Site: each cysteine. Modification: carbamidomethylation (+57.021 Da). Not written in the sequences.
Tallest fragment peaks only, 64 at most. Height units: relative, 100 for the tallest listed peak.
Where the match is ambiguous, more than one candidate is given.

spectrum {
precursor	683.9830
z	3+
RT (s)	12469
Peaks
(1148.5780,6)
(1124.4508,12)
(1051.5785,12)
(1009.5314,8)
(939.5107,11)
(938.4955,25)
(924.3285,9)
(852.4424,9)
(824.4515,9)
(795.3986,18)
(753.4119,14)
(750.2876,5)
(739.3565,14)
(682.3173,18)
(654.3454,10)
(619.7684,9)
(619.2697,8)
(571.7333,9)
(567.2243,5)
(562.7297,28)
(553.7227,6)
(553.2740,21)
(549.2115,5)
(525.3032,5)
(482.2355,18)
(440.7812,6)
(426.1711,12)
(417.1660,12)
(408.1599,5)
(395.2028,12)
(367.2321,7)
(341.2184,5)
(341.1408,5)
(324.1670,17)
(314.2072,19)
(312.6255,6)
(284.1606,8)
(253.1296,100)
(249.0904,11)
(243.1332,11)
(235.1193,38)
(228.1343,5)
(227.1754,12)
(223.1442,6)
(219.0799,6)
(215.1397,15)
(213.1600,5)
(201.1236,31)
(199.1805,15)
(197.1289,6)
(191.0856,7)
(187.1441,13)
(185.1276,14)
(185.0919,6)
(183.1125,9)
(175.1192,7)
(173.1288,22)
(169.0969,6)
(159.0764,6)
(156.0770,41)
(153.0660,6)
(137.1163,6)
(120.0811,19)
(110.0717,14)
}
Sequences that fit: {"M(ox)TGGGFGGCTVTLLEASAAPH": "confident, 99%"}
Calculated mass: 2048.9296 Da
Intensity explained: 46%
Cleavages seen: 11 of 20
Protein match: Galactokinase (GALK1, P51570)
Protein positions: 343-363
Observed mass: 2048.927 Da
Labelled peaks: 110.0717 imm(H) | 120.0811 imm(F) | 156.0770 y1 | 185.0919 b2-CH4SO | 235.1193 y2-H2O | 249.0904 b2 | 253.1296 y2 | 314.2072 int(VTL) | 324.1670 y3 | 395.2028 y4 | 482.2355 y5 | 549.2115 b6-H2O | 553.2740 y6 | 567.2243 b6 | 682.3173 y7 | 795.3986 y8 | 924.3285 b10-H2O | 1009.5314 y10 | 1124.4508 b12-H2O

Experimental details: The material is from Homo sapiens. Sample details: material: formalin-fixed paraffin-embedded tumor tissue; clinical group: diffuse large B-cell lymphoma; mixed: patient tumor and super-SILAC cell line standard; extract: tryptic peptides, strong anion exchange fractionation. Ions fragmented via HCD.